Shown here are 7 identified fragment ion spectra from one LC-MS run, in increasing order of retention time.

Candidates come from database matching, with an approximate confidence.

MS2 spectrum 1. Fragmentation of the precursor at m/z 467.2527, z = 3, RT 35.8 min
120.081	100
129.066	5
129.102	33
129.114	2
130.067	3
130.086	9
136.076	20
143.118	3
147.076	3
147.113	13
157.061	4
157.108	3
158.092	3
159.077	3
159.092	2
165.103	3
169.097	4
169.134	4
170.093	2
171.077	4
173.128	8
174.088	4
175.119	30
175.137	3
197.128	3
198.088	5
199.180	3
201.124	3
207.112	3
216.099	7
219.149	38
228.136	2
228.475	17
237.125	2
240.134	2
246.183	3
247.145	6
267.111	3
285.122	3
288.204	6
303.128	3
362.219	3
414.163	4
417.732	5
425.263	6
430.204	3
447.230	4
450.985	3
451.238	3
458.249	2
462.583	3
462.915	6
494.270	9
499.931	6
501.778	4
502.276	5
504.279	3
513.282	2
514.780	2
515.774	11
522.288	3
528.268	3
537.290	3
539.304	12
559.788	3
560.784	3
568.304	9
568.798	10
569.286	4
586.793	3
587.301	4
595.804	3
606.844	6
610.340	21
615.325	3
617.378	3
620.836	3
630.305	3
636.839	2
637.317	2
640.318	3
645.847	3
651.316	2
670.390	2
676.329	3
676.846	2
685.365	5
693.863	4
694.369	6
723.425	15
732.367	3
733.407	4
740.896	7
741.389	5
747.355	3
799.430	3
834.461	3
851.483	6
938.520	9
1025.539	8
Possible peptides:
1) FVQSSQLANHIR (near certain)
Calculated mass: 1398.7368 Da
Cleavages seen: 10 of 11
Peak labels: [(120.081, "imm. F"), (219.149, "a(2)"), (175.119, "y(1)"), (610.340, "y(5)"), (723.425, "y(6)"), (539.304, "y(4)"), (568.798, "y(10)-NH3^2"), (938.520, "y(8)"), (568.304, "y(10)-H2O^2"), (1025.539, "y(9)"), (216.099, "int QS"), (288.204, "y(2)"), (851.483, "y(7)"), (425.263, "y(3)"), (247.145, "b(2)"), (417.732, "y(7)-NH3^2"), (198.088, "int QS-H2O"), (362.219, "y(6)^2"), (303.128, "int QSS"), (157.108, "y(1)-H2O"), (504.279, "y(9)-H2O^2"), (834.461, "y(7)-NH3"), (285.122, "int QSS-H2O"), (158.092, "y(1)-NH3"), (228.136, "int VQ"), (513.282, "y(9)^2"), (129.114, "imm. R")]

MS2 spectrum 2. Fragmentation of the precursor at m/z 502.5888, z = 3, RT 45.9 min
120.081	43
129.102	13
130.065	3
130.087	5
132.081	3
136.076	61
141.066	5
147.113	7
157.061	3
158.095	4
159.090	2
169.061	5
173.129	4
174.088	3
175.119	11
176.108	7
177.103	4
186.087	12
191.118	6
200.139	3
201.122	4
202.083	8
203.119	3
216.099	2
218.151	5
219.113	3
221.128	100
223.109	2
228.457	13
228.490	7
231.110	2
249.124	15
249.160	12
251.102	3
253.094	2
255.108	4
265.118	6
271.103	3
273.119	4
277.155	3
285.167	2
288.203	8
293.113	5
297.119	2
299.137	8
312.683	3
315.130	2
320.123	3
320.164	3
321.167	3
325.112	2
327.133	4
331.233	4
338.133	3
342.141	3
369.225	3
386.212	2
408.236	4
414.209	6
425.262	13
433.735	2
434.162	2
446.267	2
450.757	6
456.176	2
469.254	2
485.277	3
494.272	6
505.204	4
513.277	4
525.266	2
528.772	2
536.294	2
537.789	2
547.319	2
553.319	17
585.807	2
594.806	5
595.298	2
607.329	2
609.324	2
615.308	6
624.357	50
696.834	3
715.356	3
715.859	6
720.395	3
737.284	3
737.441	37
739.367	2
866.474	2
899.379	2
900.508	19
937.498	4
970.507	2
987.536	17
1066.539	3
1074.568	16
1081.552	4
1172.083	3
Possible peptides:
1) LYYEAKEYDLAK (near certain)
Calculated mass: 1504.7450 Da
Cleavages seen: 10 of 11
Peak labels: [(136.076, "imm. Y"), (129.102, "y(1)-H2O"), (249.160, "a(2)"), (147.113, "y(1)"), (615.308, "y(10)^2"), (130.087, "y(1)-NH3"), (218.151, "y(2)"), (937.498, "y(8)"), (331.233, "y(3)"), (201.122, "y(2)-NH3"), (1066.539, "y(9)"), (200.139, "y(2)-H2O"), (696.834, "y(11)^2"), (277.155, "b(2)"), (433.735, "y(7)^2"), (446.267, "y(4)"), (866.474, "y(7)"), (525.266, "y(9)-NH3^2"), (469.254, "y(8)^2"), (609.324, "y(5)")]
Likely also present: RQEVFSLSQPGGHPHNWTAISR (5+), giving y(1) 175.119, b(2) 285.167, b(3) 414.209, b(4) 513.277, y(5) 547.319, y(9) 1081.552

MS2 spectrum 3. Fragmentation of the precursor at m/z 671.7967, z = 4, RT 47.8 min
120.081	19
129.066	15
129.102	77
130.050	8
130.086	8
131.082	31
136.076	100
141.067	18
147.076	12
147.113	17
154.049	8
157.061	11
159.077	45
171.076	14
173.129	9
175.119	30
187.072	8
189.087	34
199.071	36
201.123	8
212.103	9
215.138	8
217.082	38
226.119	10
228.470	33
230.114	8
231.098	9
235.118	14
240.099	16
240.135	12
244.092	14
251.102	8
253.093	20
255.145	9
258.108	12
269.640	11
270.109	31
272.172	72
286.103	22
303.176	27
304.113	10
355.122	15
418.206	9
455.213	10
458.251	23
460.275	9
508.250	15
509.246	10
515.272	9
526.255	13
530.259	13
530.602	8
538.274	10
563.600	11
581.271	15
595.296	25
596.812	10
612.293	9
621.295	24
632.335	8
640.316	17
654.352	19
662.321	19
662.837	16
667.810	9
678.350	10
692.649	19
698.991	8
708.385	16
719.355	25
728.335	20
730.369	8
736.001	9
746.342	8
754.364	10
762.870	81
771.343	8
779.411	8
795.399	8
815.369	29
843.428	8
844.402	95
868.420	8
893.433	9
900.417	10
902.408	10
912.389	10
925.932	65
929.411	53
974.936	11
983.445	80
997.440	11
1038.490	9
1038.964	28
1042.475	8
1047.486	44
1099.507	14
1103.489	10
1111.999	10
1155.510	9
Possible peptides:
1) ASESSEQDYYSNMRQEALGHEPR (near certain)
Calculated mass: 2683.1569 Da
Cleavages seen: 16 of 22
Peak labels: [(136.076, "imm. Y"), (844.402, "y(14)^2"), (762.870, "y(13)^2"), (983.445, "y(16)^2"), (272.172, "y(2)"), (925.932, "y(15)^2"), (159.077, "b(2)"), (1047.486, "y(17)^2"), (217.082, "int SE"), (199.071, "int SE-H2O"), (189.087, "int SE-CO"), (131.082, "a(2)"), (270.109, "b(3)-H2O"), (175.119, "y(1)"), (1038.964, "y(17)-NH3^2"), (719.355, "y(12)^2"), (595.296, "y(5)"), (286.103, "int SES-H2O"), (141.067, "b(2)-H2O"), (240.099, "int EQ-H2O"), (708.385, "y(6)"), (244.092, "int QD"), (258.108, "int EQ"), (269.640, "y(4)^2"), (974.936, "y(16)-NH3^2"), (754.364, "y(13)-NH3^2"), (1111.999, "y(18)^2"), (596.812, "y(10)^2"), (304.113, "int SES"), (1103.489, "y(18)-NH3^2"), (538.274, "y(4)"), (1155.510, "y(19)^2"), (255.145, "y(2)-NH3"), (251.102, "int YS"), (779.411, "y(7)"), (230.114, "int EQ-CO")]

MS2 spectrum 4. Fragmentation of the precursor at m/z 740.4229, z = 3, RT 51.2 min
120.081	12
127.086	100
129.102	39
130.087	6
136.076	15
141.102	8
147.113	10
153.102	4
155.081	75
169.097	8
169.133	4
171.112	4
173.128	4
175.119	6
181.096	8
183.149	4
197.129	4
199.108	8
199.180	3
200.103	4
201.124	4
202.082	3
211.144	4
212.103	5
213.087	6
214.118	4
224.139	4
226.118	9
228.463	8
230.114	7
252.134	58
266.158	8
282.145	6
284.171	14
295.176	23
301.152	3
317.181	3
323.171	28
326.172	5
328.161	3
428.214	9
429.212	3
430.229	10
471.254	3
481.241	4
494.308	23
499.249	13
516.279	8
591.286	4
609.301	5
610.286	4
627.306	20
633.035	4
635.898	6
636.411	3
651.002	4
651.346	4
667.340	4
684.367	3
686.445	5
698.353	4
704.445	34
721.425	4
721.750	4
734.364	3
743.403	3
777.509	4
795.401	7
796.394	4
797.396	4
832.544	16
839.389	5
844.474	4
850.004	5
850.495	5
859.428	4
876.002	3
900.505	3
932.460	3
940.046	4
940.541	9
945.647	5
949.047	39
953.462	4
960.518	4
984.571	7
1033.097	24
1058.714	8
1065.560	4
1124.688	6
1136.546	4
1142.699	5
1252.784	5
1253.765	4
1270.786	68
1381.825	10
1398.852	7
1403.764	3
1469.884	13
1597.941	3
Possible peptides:
1) GPPAPTTQAQPDLIKPLPLHK (near certain)
Calculated mass: 2218.2474 Da
Cleavages seen: 14 of 20
Peak labels: [(127.086, "a(2)"), (155.081, "b(2)"), (1270.786, "y(11)"), (252.134, "b(3)"), (949.047, "y(17)^2"), (129.102, "y(1)-H2O"), (704.445, "y(6)"), (323.171, "b(4)"), (1033.097, "y(19)^2"), (494.308, "y(4)"), (295.176, "a(4)"), (627.306, "int PTTQAQ"), (832.544, "y(7)"), (284.171, "y(2)"), (499.249, "int PTTQA"), (1469.884, "y(13)"), (1381.825, "y(12)-NH3"), (147.113, "y(1)"), (940.541, "y(17)-NH3^2"), (428.214, "int PTTQ"), (226.118, "int QP"), (181.096, "int PT-H2O"), (141.102, "int PA-CO"), (169.097, "int PA"), (199.108, "int PT"), (1058.714, "y(9)"), (230.114, "int TQ"), (1398.852, "y(12)"), (984.571, "y(18)^2"), (130.087, "y(1)-NH3"), (213.087, "int PD"), (635.898, "y(11)^2"), (212.103, "int TQ-H2O"), (850.004, "y(15)^2"), (1252.784, "y(11)-H2O"), (326.172, "int PDL"), (224.139, "a(3)"), (171.112, "int PT-CO"), (940.046, "y(17)-H2O^2"), (211.144, "int PL"), (1253.765, "y(11)-NH3"), (183.149, "int PL-CO"), (200.103, "int QA"), (301.152, "int TQA"), (429.212, "int TQAQ"), (1597.941, "y(14)"), (328.161, "int QAQ")]

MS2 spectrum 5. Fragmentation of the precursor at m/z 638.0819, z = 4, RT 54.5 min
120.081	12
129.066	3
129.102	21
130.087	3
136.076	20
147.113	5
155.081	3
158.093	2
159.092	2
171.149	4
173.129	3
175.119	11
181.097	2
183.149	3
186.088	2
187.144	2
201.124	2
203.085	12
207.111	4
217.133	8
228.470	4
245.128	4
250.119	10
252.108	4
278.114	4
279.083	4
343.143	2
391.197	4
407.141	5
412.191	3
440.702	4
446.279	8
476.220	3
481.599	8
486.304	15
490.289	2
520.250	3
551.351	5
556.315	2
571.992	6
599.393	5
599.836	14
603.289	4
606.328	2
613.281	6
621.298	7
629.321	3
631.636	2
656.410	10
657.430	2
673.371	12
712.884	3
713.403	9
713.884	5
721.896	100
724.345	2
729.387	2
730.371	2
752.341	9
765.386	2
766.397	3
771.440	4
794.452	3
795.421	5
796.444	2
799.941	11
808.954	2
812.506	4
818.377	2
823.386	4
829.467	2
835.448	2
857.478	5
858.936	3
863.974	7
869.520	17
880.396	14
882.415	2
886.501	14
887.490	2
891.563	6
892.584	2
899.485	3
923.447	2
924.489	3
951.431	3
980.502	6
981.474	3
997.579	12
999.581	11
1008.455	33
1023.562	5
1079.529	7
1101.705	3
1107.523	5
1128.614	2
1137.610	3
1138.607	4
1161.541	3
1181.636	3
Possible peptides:
1) RAYETMAGAGVPFSANGRPLASGIR (near certain)
Calculated mass: 2548.2969 Da
Cleavages seen: 13 of 24
Peak labels: [(721.896, "y(14)^2"), (1008.455, "b(10)"), (136.076, "imm. Y"), (869.520, "y(8)"), (599.836, "y(12)^2"), (880.396, "b(8)"), (673.371, "y(13)^2"), (120.081, "imm. F"), (203.085, "int MA"), (799.941, "y(16)^2"), (175.119, "y(1)"), (752.341, "b(6)"), (217.133, "int PF-CO"), (481.599, "y(14)^3"), (621.298, "b(5)"), (1079.529, "a(11)"), (863.974, "y(18)^2"), (1107.523, "b(11)"), (1023.562, "y(10)-NH3"), (440.702, "b(8)^2"), (823.386, "b(7)"), (771.440, "y(15)^2"), (245.128, "int PF"), (603.289, "b(5)-H2O"), (129.066, "int AG"), (712.884, "y(14)-H2O^2"), (412.191, "b(7)^2"), (951.431, "b(9)"), (476.220, "b(9)^2"), (1181.636, "y(12)-NH3"), (520.250, "b(4)"), (899.485, "y(19)^2"), (186.088, "int AN"), (724.345, "a(6)"), (556.315, "y(11)^2"), (835.448, "y(17)^2"), (158.093, "y(1)-NH3")]

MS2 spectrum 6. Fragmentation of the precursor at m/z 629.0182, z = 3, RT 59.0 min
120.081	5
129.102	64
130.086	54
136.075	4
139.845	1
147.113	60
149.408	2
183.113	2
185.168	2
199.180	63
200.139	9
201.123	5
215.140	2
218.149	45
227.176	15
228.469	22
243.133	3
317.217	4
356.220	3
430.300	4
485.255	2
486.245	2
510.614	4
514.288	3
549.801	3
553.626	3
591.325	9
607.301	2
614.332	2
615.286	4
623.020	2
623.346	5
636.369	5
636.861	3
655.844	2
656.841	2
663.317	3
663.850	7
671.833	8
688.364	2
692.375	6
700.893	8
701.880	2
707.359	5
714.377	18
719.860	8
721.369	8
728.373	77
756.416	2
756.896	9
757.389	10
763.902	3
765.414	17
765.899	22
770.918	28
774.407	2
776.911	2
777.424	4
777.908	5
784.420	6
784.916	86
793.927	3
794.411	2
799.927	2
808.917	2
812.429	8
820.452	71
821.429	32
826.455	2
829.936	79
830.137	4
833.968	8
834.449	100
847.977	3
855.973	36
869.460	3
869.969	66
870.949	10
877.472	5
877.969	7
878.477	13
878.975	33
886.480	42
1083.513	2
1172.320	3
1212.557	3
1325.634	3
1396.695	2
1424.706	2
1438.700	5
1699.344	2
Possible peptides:
1) LIEEETARRVEELVAK (near certain)
Calculated mass: 1884.0316 Da
Cleavages seen: 11 of 15
Peak labels: [(834.449, "b(14)^2"), (784.916, "b(13)^2"), (829.936, "y(14)^2"), (728.373, "b(12)^2"), (869.969, "b(15)^2"), (129.102, "y(1)-H2O"), (199.180, "a(2)"), (147.113, "y(1)"), (130.086, "y(1)-NH3"), (218.149, "y(2)"), (886.480, "y(15)^2"), (821.429, "y(14)-NH3^2"), (765.414, "y(13)^2"), (227.176, "b(2)"), (878.477, "y(15)-NH3^2+i"), (756.896, "y(13)-NH3^2"), (200.139, "y(2)-H2O"), (591.325, "y(15)^3"), (719.860, "b(12)-NH3^2"), (700.893, "y(12)^2"), (663.850, "b(11)^2"), (877.969, "y(15)-NH3^2"), (692.375, "y(12)-NH3^2"), (623.346, "prec-NH3^3"), (1438.700, "b(12)-NH3"), (877.472, "y(15)-H2O^2"), (201.123, "y(2)-NH3"), (636.369, "y(11)^2"), (510.614, "y(13)^3"), (317.217, "y(3)"), (430.300, "y(4)"), (549.801, "b(9)^2"), (553.626, "y(14)^3"), (356.220, "b(3)"), (243.133, "int IE"), (215.140, "int IE-CO"), (623.020, "prec-H2O^3"), (756.416, "y(13)-H2O^2"), (485.255, "b(4)")]

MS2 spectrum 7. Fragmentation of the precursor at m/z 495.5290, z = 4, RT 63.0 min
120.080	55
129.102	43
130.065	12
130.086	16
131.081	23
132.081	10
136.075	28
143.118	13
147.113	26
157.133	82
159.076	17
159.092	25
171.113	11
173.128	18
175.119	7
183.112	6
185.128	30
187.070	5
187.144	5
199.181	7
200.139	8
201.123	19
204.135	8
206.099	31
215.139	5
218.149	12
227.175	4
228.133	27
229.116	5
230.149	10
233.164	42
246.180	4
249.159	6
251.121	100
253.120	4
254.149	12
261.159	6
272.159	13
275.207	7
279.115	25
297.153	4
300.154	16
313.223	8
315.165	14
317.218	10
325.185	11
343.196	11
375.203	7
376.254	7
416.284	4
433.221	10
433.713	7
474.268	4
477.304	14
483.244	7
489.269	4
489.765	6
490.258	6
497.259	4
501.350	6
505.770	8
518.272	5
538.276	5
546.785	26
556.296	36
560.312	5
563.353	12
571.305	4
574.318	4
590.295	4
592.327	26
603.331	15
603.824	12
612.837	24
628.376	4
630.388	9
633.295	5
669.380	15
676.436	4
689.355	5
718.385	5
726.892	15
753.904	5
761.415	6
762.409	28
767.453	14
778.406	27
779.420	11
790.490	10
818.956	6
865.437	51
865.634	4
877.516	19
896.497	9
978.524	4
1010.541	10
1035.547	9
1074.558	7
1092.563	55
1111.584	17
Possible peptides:
1) ALSAIADLLTNEHERVVK (near certain)
Calculated mass: 1978.0847 Da
Cleavages seen: 16 of 17
Peak labels: [(157.133, "a(2)"), (129.102, "y(1)-H2O"), (556.296, "y(9)^2"), (185.128, "b(2)"), (762.409, "y(13)^2"), (147.113, "y(1)"), (612.837, "y(10)^2"), (173.128, "y(3)^2"), (1111.584, "y(9)"), (300.154, "int IAD"), (130.086, "y(1)-NH3"), (726.892, "y(12)^2"), (669.380, "y(11)^2"), (767.453, "y(6)"), (272.159, "b(3)"), (254.149, "b(3)-H2O"), (325.185, "b(4)-H2O"), (343.196, "b(4)"), (1010.541, "y(8)"), (630.388, "y(5)"), (896.497, "y(7)"), (505.770, "y(8)^2"), (818.956, "y(14)^2"), (501.350, "y(4)"), (718.385, "y(12)-NH3^2"), (753.904, "y(13)-NH3^2"), (497.259, "y(8)-NH3^2"), (246.180, "y(2)")]
Likely also present: MFIGGLSWDTTKK (3+), giving y(2) 275.207, b(2) 279.115, y(3) 376.254, y(4) 477.304, y(5) 592.327, y(6) 778.406, y(7) 865.437, y(8) 978.524, y(9) 1035.547, y(10) 1092.563

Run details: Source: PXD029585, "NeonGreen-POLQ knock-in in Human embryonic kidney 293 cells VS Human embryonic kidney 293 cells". The sample is from Homo sapiens. Experimental condition: strain: HEK-293T; material: nuclear extract; extract: mNeonGreen-Trap immunoprecipitation. Cleaved with trypsin. The fragmentation method was HCD, and the measurements were made on Orbitrap Exploris 480.